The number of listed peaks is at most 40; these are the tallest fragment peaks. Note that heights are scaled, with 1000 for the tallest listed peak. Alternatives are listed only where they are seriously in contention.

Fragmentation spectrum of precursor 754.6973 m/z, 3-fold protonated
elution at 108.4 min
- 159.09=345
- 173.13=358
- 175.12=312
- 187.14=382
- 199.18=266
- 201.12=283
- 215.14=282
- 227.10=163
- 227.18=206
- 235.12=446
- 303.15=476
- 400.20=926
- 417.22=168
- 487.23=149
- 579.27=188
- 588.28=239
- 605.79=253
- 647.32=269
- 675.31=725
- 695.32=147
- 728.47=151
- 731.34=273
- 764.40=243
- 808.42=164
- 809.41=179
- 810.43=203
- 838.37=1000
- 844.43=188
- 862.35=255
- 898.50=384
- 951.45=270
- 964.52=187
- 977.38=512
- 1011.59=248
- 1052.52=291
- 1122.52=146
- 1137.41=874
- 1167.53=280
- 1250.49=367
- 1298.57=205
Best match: HKEQLQSLMDTLYSTSPHF
Certainty: 99%
Explained intensity: 55%
Bonds covered: 11 of 18
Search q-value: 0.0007
Protein match: Myosin motor domain-containing protein (NEMVEDRAFT_v1g4553, A7RUF9)
Protein positions: 120-138
Protein's organism: Nematostella vectensis
Cleavage: one end was not made by the enzyme
Residues whose order the peaks leave open: H1-Q6, S7-L8, H18-F19
Ions assigned:
- 159.09=345 = unknown
- 173.13=358 = int SL-CO
- 175.12=312 = unknown
- 187.14=382 = int TL-CO
- 199.18=266 = unknown
- 201.12=283 = int SL
- 215.14=282 = int TL
- 227.10=163 = unknown
- 227.18=206 = unknown
- 235.12=446 = int PH
- 303.15=476 = y2
- 400.20=926 = y3
- 417.22=168 = b7-H2O++
- 487.23=149 = y4
- 579.27=188 = unknown
- 588.28=239 = y5
- 605.79=253 = b10++
- 647.32=269 = b11-H2O++
- 675.31=725 = y6
- 695.32=147 = unknown
- 728.47=151 = unknown
- 731.34=273 = unknown
- 764.40=243 = b6
- 808.42=164 = unknown
- 809.41=179 = unknown
- 810.43=203 = unknown
- 838.37=1000 = y7
- 844.43=188 = unknown
- 862.35=255 = unknown
- 898.50=384 = unknown
- 951.45=270 = y8
- 964.52=187 = b8
- 977.38=512 = unknown
- 1011.59=248 = unknown
- 1052.52=291 = unknown
- 1122.52=146 = unknown
- 1137.41=874 = unknown
- 1167.53=280 = y10
- 1250.49=367 = unknown
- 1298.57=205 = y11

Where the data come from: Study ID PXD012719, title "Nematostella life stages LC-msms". Derived from Nematostella vectensis. Digestion was done with trypsin. The instrument was Q Exactive, and the fragmentation method was HCD.